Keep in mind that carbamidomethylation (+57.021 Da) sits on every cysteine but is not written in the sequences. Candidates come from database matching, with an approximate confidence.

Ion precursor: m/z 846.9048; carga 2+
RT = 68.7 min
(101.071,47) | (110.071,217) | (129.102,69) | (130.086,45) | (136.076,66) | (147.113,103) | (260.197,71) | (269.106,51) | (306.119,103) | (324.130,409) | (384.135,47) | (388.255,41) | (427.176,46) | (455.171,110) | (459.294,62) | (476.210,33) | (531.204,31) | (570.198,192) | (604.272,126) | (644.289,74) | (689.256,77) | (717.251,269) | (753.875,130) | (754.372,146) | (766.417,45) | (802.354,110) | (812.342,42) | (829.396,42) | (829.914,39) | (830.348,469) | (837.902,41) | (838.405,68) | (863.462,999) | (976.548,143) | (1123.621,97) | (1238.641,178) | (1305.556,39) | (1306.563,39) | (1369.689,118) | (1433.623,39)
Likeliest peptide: GEHMDFIPGSYAQIK (0.99)
Modifications: none
Chemical formula: C76H113N19O23S
Mass error: -1.6 ppm
Bonds covered: 10 of 14
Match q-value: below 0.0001
Neutral mass: 1691.795 Da
Residues whose order the peaks leave open: G1-E2, P8-Y11
Peak identities: 147.113 -> y1 | 260.197 -> y2 | 388.255 -> y3 | 459.294 -> y4 | 863.462 -> y8 | 976.548 -> y9 | 1123.621 -> y10 | 1238.641 -> y11 | 1369.689 -> y12 | 753.875 -> y13^2 | 324.130 -> b3 | 455.171 -> b4 | 570.198 -> b5 | 830.348 -> b7 | 1305.556 -> b12 | 1433.623 -> b13 | 129.102 -> y1-H2O | 130.086 -> y1-NH3 | 306.119 -> b3-H2O | 812.342 -> b7-H2O | 427.176 -> a4 | 802.354 -> a7 | 837.902 -> precursor-H2O^2 | 269.106 -> int(HM) | 384.135 -> int(HMD) | 531.204 -> int(HMDF) | 604.272 -> int(PGSYAQ) | 101.071 -> imm(Q) | 110.071 -> imm(H) | 136.076 -> imm(Y) | 754.372 -> y13^2+i | 838.405 -> precursor-H2O^2+i | 1306.563 -> b12+i

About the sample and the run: Digestion was done with trypsin. MS/MS on Orbitrap Exploris 480, fragmentation by HCD.